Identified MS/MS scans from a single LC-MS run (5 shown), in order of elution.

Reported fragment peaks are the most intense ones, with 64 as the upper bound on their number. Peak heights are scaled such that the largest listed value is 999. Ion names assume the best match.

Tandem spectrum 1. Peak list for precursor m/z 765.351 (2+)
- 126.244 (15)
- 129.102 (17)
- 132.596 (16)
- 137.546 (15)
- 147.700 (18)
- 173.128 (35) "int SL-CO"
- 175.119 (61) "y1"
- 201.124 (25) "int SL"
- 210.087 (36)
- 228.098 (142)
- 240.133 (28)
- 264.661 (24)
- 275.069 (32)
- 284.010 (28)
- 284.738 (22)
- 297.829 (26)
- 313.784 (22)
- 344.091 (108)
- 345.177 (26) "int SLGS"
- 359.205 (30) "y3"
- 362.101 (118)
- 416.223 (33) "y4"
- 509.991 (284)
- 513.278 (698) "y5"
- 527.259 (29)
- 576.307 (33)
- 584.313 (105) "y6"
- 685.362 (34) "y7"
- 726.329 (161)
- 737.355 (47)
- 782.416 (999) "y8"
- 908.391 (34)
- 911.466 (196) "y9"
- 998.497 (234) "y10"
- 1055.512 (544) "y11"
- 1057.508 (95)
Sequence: [+43.0058]-AC[+57.0215]SLGSEPTAPGPSR [strong]
Formula: C61H100N20O24S | Calculated monoisotopic mass: 1528.6940 Da | Share of listed intensity explained: 69%

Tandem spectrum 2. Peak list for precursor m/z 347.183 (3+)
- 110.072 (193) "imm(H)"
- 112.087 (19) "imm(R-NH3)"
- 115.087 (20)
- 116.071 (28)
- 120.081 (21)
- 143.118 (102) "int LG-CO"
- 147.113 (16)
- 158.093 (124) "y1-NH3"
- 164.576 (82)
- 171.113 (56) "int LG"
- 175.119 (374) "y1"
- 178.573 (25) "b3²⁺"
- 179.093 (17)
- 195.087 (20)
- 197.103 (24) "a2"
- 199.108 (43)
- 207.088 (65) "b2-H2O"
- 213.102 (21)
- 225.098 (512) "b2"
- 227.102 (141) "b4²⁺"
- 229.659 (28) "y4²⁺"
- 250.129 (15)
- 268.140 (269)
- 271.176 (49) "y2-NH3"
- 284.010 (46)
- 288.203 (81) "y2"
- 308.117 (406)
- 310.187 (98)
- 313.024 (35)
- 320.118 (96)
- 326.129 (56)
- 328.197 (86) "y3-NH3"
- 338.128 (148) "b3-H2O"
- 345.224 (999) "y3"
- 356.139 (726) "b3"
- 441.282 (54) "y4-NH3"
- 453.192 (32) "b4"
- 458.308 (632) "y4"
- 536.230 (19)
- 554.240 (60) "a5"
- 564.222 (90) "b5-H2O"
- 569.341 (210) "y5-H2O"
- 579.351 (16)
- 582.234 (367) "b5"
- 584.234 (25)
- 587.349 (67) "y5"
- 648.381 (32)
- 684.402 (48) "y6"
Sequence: HSMPELGLR [very strong]
Formula: C44H74N14O13S | Calculated monoisotopic mass: 1038.5280 Da | Share of listed intensity explained: 79%

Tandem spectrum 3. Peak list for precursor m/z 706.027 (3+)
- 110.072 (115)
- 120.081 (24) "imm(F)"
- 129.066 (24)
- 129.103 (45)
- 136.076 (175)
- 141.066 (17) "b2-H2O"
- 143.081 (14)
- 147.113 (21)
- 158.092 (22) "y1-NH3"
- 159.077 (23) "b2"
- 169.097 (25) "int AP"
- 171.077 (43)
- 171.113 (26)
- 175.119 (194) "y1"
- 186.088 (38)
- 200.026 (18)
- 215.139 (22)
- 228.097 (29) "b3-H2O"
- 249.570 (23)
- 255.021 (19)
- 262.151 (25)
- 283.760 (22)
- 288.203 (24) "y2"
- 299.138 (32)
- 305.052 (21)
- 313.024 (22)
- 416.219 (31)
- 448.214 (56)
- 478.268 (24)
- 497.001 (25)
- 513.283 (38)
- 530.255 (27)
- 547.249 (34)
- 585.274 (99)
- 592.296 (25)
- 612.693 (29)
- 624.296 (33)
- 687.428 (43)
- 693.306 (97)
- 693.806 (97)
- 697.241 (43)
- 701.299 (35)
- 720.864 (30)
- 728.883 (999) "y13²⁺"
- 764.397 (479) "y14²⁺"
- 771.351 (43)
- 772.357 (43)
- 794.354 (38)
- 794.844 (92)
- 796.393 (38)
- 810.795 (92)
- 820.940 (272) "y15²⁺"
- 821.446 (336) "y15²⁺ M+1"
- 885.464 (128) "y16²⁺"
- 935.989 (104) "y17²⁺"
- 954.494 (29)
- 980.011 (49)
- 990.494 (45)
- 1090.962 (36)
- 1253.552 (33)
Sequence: GTSTELAPATGPEEPSRFLR [strong]
Formula: C91H146N26O32 | Calculated monoisotopic mass: 2115.0596 Da | Share of listed intensity explained: 57%

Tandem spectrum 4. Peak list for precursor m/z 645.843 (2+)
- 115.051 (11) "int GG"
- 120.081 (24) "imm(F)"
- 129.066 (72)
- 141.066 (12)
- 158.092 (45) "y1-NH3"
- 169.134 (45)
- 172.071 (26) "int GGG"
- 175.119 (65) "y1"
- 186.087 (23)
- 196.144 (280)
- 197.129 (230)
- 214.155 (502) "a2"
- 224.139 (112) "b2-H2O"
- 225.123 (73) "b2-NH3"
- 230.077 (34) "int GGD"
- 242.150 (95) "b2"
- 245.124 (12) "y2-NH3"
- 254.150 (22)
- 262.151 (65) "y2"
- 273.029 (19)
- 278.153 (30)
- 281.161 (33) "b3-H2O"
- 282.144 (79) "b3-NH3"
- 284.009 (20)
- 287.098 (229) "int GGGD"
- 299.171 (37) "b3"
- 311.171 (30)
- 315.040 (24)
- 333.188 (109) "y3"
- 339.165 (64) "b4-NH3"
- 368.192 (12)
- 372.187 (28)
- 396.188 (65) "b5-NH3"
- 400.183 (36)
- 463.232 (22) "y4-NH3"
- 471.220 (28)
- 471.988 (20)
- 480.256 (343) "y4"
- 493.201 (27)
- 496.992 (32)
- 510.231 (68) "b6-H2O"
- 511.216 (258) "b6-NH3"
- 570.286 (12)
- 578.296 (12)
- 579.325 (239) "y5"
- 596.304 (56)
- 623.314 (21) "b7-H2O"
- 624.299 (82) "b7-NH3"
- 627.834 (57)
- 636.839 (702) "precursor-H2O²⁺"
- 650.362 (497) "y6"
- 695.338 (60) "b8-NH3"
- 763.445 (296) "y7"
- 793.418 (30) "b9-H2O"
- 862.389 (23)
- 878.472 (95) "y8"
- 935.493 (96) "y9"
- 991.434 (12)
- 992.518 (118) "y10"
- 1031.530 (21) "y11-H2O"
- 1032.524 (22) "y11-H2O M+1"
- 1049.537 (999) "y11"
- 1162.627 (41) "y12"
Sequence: QIGGGDIAVFASR [very strong]
Formula: C56H91N17O18 | Calculated monoisotopic mass: 1289.6728 Da | Share of listed intensity explained: 83%

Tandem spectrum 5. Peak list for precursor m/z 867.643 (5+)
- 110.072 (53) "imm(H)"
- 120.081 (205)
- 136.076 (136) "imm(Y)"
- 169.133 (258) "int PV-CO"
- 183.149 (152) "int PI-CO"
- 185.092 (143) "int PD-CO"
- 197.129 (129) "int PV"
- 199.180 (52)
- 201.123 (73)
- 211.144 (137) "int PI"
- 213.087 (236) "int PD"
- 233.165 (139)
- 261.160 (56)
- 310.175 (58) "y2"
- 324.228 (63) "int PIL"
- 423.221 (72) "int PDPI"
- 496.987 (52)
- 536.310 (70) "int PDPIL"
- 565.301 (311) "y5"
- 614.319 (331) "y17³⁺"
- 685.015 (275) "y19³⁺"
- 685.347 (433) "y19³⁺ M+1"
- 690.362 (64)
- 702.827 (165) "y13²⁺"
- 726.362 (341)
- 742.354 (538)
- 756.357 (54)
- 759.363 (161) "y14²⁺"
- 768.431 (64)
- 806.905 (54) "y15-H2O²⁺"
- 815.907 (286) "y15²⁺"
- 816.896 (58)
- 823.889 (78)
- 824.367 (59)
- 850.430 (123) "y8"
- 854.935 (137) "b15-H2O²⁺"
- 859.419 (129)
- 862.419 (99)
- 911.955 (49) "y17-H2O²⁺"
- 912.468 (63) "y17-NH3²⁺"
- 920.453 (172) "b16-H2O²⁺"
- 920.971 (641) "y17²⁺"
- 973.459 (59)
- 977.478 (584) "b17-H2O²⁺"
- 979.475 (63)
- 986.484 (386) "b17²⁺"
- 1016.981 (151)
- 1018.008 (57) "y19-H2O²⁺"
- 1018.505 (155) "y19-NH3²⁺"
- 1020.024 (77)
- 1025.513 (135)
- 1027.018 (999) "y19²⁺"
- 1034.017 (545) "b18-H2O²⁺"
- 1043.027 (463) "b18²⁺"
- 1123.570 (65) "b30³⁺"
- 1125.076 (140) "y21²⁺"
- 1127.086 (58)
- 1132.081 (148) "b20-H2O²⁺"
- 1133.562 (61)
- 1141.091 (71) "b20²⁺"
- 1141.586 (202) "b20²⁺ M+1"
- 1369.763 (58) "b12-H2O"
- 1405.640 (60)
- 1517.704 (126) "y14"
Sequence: EPILNIHDLTQIHSDMNLPVPDPILLTNSHDGLDGPTYK with an M+1 precursor [strong]
Formula: C192H302N50O62S | Calculated monoisotopic mass: 4332.1736 Da | Share of listed intensity explained: 76%

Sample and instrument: Species sampled: Homo sapiens. The sample was digested using trypsin. How were the ions fragmented? By HCD.